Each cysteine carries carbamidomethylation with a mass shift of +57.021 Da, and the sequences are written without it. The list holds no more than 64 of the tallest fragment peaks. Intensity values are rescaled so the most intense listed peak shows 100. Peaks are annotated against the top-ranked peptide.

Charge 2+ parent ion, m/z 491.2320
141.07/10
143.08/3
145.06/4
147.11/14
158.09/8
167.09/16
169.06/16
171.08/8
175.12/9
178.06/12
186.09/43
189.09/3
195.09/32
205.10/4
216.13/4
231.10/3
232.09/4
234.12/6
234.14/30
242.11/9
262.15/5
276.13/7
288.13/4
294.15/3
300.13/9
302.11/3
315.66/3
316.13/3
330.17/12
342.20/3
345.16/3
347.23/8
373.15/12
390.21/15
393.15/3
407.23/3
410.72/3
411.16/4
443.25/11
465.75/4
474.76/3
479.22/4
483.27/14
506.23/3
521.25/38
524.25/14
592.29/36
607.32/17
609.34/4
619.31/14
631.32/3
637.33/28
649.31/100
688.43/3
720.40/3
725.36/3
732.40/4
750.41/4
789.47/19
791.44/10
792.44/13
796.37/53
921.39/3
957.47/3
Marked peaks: 158.09 a2, 169.06 b2-NH3, 175.12 y1, 186.09 b2, 205.10 internal-FG, 262.15 y2, 276.13 internal-FGA, 288.13 y5-NH3 2+, 316.13 b3-NH3, 373.15 b4-NH3, 390.21 y3, 521.25 y4, 592.29 y5, 649.31 y6, 796.37 y7
Top candidate: ANFGAMQSR (confidence 0.99)
Molecular formula: C40H64N14O13S
Matched intensity: 47%
Cleavages seen: 7 of 8
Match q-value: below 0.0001
Precursor neutral mass: 980.449 Da
Order not fixed by the main ion series: A1-N2

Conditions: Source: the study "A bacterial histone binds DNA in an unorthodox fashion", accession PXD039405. The study tests whether the histone-fold protein Bd0055 is an abundant chromatin component in the predatory bacterium Bdellovibrio bacteriovorus. Label-free proteomics was done on whole cell extracts of attack-phase cells and on sucrose-gradient fractions (soluble top fraction versus nucleoid fraction) to measure protein abundance and nucleoid enrichment. This deposit holds whole cell extract runs and top-fraction runs, each in duplicate. Sample details: organism: Bdellovibrio bacteriovorus; material: cells; extract: whole cell extract; method: Q Exactive, HCD, 120 min gradient. The digest was prepared with trypsin. Fragmentation was done with HCD.